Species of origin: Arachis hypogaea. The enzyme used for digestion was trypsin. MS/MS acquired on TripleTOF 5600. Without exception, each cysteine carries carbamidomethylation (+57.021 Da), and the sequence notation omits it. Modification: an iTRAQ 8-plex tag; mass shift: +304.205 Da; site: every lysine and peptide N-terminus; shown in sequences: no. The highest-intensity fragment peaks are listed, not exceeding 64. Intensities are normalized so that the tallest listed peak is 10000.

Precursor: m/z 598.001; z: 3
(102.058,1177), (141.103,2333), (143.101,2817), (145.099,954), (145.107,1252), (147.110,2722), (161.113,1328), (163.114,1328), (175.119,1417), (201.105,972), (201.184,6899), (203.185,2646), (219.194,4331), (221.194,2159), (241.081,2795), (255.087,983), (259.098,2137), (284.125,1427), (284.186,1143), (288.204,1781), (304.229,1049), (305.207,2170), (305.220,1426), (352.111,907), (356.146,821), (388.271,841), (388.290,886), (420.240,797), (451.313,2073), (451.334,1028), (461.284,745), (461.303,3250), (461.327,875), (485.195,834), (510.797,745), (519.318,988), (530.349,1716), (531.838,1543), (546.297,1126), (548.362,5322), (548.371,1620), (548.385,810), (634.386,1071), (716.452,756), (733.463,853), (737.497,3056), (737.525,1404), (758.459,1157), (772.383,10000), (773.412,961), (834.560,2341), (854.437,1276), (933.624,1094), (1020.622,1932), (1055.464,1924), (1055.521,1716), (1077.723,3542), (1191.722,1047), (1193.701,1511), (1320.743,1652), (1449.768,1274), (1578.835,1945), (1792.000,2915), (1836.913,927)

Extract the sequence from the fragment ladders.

At charge 3+, a precursor m/z of 598.001 gives a neutral mass of 1790.981 Da.

y ions, from the C-terminus, starting at water plus a proton (19.018):
y1 175.119: +156.101 = R
y2 288.204: +113.085 = L/I
y4 546.297: +258.093 = maybe E + E
y6 772.383: +226.086 = tentatively E + P, order unknown
Subtract the last y ion from the whole peptide (MH+): 1019.61 = an unassigned stretch

For the b series, read from the N-terminus and start from a proton (1.007):
b1 737.525: +736.518 = K(+304.21) with the terminal +304.21
b2 834.560: +97.035 = P
b? 1020.622: +186.062 = tentatively W, or A + D, or E + G, order unknown

What the steps support is KP(186.062 Da)(226.086 Da)(258.093 Da)LR; they leave the rest open. Each L may be isoleucine.

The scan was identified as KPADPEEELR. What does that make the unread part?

- AD: calculated 186.064, observed 186.062
- PE: calculated 226.095, observed 226.086
- EE: calculated 258.085, observed 258.093
The whole peptide comes to 1790.999 Da, against 1790.981 measured.

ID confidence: 99%
Annotation: 175.119 -> y(1); 288.204 -> y(2); 546.297 -> y(4); 737.525 -> b(1); 772.383 -> y(6); 834.560 -> b(2); 1020.622 -> b(4); 1055.521 -> y(9); 1792.000 -> prec